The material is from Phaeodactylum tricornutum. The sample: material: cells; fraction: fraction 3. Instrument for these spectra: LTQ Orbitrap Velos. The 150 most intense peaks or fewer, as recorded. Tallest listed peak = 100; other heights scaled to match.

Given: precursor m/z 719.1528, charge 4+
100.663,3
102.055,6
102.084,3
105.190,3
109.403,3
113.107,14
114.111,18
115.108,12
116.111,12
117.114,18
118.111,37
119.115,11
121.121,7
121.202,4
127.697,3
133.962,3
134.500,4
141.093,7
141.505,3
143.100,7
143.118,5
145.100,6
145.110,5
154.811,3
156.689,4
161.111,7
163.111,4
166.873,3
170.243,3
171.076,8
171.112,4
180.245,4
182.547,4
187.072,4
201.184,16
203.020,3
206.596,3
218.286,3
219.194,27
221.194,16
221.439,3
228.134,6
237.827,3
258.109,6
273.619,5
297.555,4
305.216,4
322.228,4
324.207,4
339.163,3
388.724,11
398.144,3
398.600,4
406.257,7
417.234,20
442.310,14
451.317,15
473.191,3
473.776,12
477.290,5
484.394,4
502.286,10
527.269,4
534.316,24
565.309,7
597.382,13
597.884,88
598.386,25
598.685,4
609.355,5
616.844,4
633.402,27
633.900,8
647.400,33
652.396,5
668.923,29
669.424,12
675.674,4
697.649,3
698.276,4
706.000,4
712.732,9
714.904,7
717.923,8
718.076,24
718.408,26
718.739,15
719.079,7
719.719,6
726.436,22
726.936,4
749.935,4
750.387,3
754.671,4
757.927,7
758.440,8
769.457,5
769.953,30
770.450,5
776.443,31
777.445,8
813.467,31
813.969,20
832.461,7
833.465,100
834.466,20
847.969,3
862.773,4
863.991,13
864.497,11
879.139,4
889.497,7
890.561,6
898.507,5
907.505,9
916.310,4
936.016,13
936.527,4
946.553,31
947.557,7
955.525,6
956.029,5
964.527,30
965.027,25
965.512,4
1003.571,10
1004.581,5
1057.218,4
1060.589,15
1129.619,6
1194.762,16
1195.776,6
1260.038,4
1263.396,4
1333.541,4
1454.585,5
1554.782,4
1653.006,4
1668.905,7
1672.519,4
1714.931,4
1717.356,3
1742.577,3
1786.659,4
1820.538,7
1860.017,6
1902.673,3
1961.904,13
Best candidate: [+304.2054]-TAGLEGLGGSTSSDAAPVDK[+304.2054]K[+304.2054] (0.99)
PTMs: an iTRAQ 8-plex tag on the N-terminus, an iTRAQ 8-plex tag on K20 and an iTRAQ 8-plex tag on K21 | Calculated mass: 2872.5910 Da | Error: -3.1 ppm | Explained intensity: 63% | Measured neutral mass: 2872.582 Da
Fragment annotation:
- immonium E, 102.06
- tag reporter, 113.11
- tag reporter, 114.11
- tag reporter, 115.11
- tag reporter, 116.11
- tag reporter, 117.11
- tag reporter, 118.11
- tag reporter, 119.12
- tag reporter, 121.12
- internal-GL-CO, 143.12
- internal-GL, 171.11
- internal-EG, 187.07
- internal-GLG, 228.13
- internal-DAA, 258.11
- cleaved tag, 305.22
- b1, 406.26
- y2++, 442.31
- y1, 451.32
- b3, 534.32
- y5++, 597.88
- y5++ isotope, 598.39
- y6++, 633.40
- y6++ isotope, 633.90
- b4, 647.40
- y7++, 668.92
- y7++ isotope, 669.42
- y8++, 726.44
- y8++ isotope, 726.94
- b5-H2O, 758.44
- y9++, 769.95
- y9++ isotope, 770.45
- b5, 776.44
- b5 isotope, 777.45
- y10++, 813.47
- y10++ isotope, 813.97
- b6, 833.47
- b6 isotope, 834.47
- y11++, 863.99
- y11++ isotope, 864.50
- y12-H2O++, 898.51
- y12++, 907.51
- y13++, 936.02
- y13++ isotope, 936.53
- b7, 946.55
- b7 isotope, 947.56
- y14-H2O++, 955.53
- y14-H2O++ isotope, 956.03
- y14++, 964.53
- y14++ isotope, 965.03
- y14++ 2nd isotope, 965.51
- b8, 1003.57
- b8 isotope, 1004.58
- b9, 1060.59
- b10-H2O, 1129.62
- y5, 1194.76
- y5 isotope, 1195.78